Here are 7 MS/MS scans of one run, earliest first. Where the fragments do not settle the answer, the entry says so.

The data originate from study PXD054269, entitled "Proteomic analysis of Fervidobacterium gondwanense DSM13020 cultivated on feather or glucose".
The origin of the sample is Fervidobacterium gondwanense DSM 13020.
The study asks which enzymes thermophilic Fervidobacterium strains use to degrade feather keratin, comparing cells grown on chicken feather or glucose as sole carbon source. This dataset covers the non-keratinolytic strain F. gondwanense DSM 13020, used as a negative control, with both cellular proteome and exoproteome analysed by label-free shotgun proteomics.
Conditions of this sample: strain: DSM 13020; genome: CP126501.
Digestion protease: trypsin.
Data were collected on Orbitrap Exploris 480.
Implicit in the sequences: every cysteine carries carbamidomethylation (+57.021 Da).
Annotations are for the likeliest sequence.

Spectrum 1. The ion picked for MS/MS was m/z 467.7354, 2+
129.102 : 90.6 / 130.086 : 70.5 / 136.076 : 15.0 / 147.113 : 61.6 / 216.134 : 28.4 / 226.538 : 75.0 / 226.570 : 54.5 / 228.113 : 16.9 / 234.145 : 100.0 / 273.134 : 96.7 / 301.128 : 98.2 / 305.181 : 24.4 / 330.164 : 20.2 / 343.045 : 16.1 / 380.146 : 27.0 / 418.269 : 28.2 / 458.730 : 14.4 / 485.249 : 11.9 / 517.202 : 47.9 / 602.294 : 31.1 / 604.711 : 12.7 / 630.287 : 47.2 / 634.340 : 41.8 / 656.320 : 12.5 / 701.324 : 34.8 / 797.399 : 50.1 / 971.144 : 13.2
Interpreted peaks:
y1 147.113
y2 234.145
y3 305.181
y4 418.269
y6 634.340
y7 797.399
b2 301.128
b4 517.202
b5 630.287
b6 701.324
y1-H2O 129.102
y1-NH3 130.086
y2-H2O 216.134
a2 273.134
a5 602.294
parent-H2O²⁺ 458.730
int. TDL 330.164
int. YTD 380.146
immonium Y 136.076
Top hit: HYTDLASK (confident, 99%)
Calculated monoisotopic mass: 933.4556 Da | Mass error: +0.7 ppm | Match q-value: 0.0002 | Measured neutral mass: 933.456 Da

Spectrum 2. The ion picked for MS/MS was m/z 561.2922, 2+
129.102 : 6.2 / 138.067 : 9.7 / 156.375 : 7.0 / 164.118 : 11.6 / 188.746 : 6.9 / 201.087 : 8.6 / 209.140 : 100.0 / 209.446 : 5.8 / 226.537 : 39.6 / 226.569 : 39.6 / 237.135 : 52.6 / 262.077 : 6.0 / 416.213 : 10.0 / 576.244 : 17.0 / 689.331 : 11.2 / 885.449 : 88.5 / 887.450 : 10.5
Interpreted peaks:
y4 416.213
y5 576.244
y6 689.331
y8 885.449
b2 237.135
y1-H2O 129.102
a2 209.140
Top hit: HVPVICGPDK (fairly confident, 90%)
Calculated monoisotopic mass: 1120.5699 Da | Mass error: -0.1 ppm | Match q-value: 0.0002 | Measured neutral mass: 1120.570 Da

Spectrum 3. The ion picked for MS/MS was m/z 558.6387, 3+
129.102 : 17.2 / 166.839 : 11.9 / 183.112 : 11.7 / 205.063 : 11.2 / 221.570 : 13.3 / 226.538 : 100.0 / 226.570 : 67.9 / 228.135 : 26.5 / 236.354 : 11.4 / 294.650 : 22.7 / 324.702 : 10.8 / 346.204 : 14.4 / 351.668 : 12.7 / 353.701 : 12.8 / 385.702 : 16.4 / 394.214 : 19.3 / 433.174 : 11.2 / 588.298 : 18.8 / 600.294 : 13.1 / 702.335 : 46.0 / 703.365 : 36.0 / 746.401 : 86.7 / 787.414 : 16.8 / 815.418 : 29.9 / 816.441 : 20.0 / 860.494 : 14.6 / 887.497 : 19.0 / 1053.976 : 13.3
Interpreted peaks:
y4 346.204
y8 746.401
b6 588.298
b6²⁺ 294.650
b7 702.335
b7²⁺ 351.668
b8 815.418
y1-H2O 129.102
Top hit: ARAAAM(ox)NIIPTTTGAAK (fairly confident, 90%)
Calculated monoisotopic mass: 1672.8930 Da | Mass error: +0.7 ppm | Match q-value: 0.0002 | Measured neutral mass: 1672.894 Da

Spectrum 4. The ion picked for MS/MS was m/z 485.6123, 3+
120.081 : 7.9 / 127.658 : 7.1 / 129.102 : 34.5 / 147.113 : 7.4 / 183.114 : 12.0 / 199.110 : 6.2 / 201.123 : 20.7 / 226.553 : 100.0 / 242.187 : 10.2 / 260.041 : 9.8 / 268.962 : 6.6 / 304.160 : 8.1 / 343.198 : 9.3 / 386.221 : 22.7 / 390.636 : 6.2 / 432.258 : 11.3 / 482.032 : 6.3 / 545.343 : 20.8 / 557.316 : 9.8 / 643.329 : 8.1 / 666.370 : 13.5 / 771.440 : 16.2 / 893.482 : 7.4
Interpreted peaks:
y1 147.113
y3 432.258
y4 545.343
y6 771.440
y6²⁺ 386.221
y9²⁺ 557.316
y1-H2O 129.102
a2 201.123
int. KVD 343.198
Top hit: EVLKVDPELERK (fairly confident, 90%)
Calculated monoisotopic mass: 1453.8140 Da | Mass error: +0.7 ppm | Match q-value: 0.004 | Measured neutral mass: 1453.815 Da

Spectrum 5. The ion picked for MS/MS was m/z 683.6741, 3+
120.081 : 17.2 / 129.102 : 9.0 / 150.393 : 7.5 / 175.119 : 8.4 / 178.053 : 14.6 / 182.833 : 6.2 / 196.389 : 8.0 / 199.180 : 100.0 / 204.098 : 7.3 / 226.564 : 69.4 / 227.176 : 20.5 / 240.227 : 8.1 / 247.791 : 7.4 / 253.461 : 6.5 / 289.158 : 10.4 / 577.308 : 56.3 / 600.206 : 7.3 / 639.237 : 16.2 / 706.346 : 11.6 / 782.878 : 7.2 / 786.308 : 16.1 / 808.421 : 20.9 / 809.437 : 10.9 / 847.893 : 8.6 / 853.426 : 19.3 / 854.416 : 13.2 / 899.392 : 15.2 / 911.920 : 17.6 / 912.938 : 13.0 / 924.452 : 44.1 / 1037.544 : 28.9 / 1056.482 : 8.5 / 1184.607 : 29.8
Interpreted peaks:
y1 175.119
y5 577.308
y5²⁺ 289.158
y6 706.346
y7 853.426
y8 924.452
y9 1037.544
y10 1184.607
y13²⁺ 782.878
y15²⁺ 911.920
b2 227.176
a2 199.180
immonium F 120.081
Top hit: LIEENEHFIAFEPYAAR (confident, 99%)
Calculated monoisotopic mass: 2048.0003 Da | Mass error: +0.1 ppm | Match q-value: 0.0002 | Measured neutral mass: 2048.000 Da

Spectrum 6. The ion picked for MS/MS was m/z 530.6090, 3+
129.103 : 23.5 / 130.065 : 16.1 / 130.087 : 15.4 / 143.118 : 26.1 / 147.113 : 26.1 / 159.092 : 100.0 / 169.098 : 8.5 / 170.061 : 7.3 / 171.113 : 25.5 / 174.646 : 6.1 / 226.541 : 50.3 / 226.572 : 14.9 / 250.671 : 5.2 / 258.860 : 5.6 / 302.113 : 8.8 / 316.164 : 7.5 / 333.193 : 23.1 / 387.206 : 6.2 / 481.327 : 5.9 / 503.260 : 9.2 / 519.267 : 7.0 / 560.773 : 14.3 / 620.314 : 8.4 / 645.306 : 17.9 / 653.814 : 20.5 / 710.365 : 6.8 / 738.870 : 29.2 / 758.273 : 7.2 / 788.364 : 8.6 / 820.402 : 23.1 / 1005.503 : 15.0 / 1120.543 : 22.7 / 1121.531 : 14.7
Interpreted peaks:
y1 147.113
y2 333.193
y3 519.267
y4 620.314
y6 820.402
y8 1005.503
y8²⁺ 503.260
y9 1120.543
y9²⁺ 560.773
y10²⁺ 653.814
y11²⁺ 710.365
y12²⁺ 738.870
b2 171.113
y1-H2O 129.103
y1-NH3 130.087
y2-NH3 316.164
y10-NH3²⁺ 645.306
a2 143.118
int. WD 302.113
immonium W 159.092
Top hit: LGLWDGKAETWWK (confident, 99%)
Calculated monoisotopic mass: 1588.8038 Da | Mass error: +0.9 ppm | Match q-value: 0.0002 | Measured neutral mass: 1588.805 Da

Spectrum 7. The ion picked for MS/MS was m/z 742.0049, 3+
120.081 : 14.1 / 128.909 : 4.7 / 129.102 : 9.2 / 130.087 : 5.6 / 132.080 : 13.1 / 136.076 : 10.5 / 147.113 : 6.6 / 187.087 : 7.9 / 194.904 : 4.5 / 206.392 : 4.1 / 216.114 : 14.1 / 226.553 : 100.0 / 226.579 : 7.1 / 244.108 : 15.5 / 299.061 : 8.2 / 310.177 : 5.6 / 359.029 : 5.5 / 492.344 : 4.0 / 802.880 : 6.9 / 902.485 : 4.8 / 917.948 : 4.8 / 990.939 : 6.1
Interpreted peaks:
y1 147.113
y2 310.177
y13²⁺ 802.880
y16²⁺ 990.939
b2 244.108
y1-H2O 129.102
y1-NH3 130.087
a2 216.114
immonium F 120.081
immonium Y 136.076
Top hit: GWFDNPMRPGMDFYTVYK (tentative, 60%); none of these (tentative, 40%)
Measured neutral mass: 2222.993 Da